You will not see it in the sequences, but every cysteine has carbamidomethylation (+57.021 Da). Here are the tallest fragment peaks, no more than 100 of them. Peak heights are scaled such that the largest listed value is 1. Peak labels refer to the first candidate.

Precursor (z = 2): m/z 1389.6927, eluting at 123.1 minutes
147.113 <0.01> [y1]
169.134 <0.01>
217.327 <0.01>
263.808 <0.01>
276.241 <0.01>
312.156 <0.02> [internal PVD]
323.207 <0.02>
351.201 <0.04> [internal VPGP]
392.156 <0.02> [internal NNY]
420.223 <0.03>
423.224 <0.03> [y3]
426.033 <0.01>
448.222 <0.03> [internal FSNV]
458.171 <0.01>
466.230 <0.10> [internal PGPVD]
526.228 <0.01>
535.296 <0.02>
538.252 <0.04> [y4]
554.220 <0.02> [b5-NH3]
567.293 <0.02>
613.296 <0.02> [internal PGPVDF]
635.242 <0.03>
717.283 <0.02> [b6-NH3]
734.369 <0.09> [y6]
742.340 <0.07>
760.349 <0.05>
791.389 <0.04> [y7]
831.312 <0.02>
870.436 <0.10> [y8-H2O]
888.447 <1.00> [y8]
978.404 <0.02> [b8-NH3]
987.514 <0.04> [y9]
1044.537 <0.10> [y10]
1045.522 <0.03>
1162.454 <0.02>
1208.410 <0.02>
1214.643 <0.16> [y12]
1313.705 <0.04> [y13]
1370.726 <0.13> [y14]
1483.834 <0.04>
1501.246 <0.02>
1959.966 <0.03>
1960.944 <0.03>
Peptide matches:
1. VNENNYNFSNVLGVGIGVPGPVDFEK 90%
Mods: none
Formula: C125H188N32O40
Mass error: +1.7 ppm
Share of listed intensity explained: 80%
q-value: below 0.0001
Order taken from the database: V1-L12, G15-I16, P21-V22, F24-E25

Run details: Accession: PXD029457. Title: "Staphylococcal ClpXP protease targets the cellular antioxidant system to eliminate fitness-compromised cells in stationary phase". Origin (species): Staphylococcus aureus. Digestion: trypsin. Measured on Orbitrap Fusion Lumos.